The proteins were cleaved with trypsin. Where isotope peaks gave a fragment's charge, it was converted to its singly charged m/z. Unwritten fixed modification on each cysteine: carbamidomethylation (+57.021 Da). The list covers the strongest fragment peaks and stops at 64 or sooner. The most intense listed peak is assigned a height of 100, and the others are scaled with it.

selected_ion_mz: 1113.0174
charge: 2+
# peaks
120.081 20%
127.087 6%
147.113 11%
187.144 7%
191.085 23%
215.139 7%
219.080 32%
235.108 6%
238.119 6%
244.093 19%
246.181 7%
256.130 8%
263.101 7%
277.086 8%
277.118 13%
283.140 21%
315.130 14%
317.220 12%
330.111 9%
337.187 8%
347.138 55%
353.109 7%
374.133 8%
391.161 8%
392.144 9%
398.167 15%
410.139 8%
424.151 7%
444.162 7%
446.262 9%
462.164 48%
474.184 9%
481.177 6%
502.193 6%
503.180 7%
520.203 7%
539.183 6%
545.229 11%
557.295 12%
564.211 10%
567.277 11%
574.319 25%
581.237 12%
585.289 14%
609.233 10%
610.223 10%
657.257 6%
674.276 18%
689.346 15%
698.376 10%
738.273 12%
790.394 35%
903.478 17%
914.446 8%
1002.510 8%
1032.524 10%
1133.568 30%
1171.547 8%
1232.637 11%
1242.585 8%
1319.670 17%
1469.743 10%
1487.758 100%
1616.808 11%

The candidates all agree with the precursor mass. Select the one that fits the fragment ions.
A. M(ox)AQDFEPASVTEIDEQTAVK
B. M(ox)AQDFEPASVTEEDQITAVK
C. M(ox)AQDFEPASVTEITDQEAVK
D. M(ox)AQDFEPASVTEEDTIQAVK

M(ox)AQDFEPASVTEITDQEAVK (C). Ion matches (b and y): 17 for A, 16 for B, 19 for C and 16 for D.

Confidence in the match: near certain
Peak labels: F immonium 120.081; y1 147.113; int IT-28 187.144; a2 191.085; int IT 215.139; b2 219.080; int DF-28 235.108; int PAS-18 238.119; int QD 244.093; y2 246.181; int PAS 256.130; int DF 263.101; int FE 277.118; b3-64 283.140; int AQD 315.130; y3 317.220; b3-17 330.111; b3 347.138; int DFE-18 374.133; int QDF 391.161; int DFE 392.144; b4-64 398.167; y4 446.262; b4 462.164; int TDQE 474.184; int QDFE 520.203; y5-17 557.295; y5 574.319; a5 581.237; int PASVTE 585.289; b5 609.233; b6-64 674.276; y6 689.346; b6 738.273; y7 790.394; y8 903.478; y9 1032.524; y10 1133.568; y11 1232.637; y12 1319.670; y14-18 1469.743; y14 1487.758; y15 1616.808